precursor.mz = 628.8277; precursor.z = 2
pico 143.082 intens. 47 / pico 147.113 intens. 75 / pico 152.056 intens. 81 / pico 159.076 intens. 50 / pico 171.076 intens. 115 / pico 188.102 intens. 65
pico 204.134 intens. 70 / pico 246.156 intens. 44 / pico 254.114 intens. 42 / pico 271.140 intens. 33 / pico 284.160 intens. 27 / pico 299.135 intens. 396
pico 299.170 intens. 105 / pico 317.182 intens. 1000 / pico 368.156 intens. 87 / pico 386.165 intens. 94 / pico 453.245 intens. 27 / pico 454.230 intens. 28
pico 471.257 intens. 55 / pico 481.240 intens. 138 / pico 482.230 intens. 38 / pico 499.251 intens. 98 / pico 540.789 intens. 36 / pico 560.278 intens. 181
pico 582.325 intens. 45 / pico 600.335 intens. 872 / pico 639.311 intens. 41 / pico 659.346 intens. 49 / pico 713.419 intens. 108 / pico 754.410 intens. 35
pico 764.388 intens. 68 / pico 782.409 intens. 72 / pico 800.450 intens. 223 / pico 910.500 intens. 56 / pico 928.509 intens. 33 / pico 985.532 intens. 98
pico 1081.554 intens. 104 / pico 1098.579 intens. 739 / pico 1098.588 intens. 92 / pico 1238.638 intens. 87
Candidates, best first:
#1 GTP[+15.9949]GQSIP[+15.9949]GLP[+15.9949]GK (confidence 75%)
Observed mass: 1255.641 Da
Peak labels: internal P[+15.9949]G-CO = 143.082 | y_1 = 147.113 | b_2 = 159.076 | internal P[+15.9949]G = 171.076 | y_2 = 204.134 | b_3-H2O = 254.114 | internal IP[+15.9949]G = 284.160 | internal P[+15.9949]GQ = 299.135 | y_3-H2O = 299.170 | y_3 = 317.182 | internal P[+15.9949]GQS = 386.165 | internal P[+15.9949]GLP[+15.9949]G = 454.230 | internal P[+15.9949]GQSI = 499.251 | y_11-H2O++ = 540.789 | y_6 = 600.335 | b_7-H2O = 639.311 | y_7 = 713.419 | y_8 = 800.450 | y_9-H2O = 910.500 | y_9 = 928.509 | y_10 = 985.532 | y_11-NH3 = 1081.554 | y_11 = 1098.579

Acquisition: Taxon: Caenorhabditis elegans. Conditions of this sample: material: whole worm lysate, RNA bait pulldown; time: gravid adult; medium: NGM plates with E. coli HB101. Proteins were cut into peptides with trypsin. The instrument was Q Exactive. The software merged each recognised isotope cluster into one peak at charge 1.